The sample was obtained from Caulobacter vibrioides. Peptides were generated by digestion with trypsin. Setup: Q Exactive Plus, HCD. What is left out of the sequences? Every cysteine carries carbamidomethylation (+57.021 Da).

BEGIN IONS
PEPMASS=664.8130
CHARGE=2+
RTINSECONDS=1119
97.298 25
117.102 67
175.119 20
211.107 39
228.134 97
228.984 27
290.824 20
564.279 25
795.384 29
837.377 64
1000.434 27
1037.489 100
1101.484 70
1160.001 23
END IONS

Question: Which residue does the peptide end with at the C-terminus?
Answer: The residue is arginine (R).

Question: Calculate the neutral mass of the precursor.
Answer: 1327.611 Da = 2 × (m/z − 1.00728).

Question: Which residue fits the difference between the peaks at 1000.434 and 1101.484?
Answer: The gap equals 101.050 and corresponds to threonine (T), which has a residue mass of 101.048.

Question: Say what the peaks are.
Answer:
175.119,y1
211.107,b2-NH3
228.134,b2
564.279,y4
837.377,y7
1000.434,y8
1037.489,y9-CH4SO
1101.484,y9

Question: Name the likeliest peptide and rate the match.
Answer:
- VQTYSADEM[+15.9949]IR (confidence 99%)

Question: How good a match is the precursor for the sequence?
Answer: By calculation the m/z is 664.8112, which means an error of +2.7 ppm.

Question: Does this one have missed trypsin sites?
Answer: Zero missed sites.

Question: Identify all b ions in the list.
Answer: b2.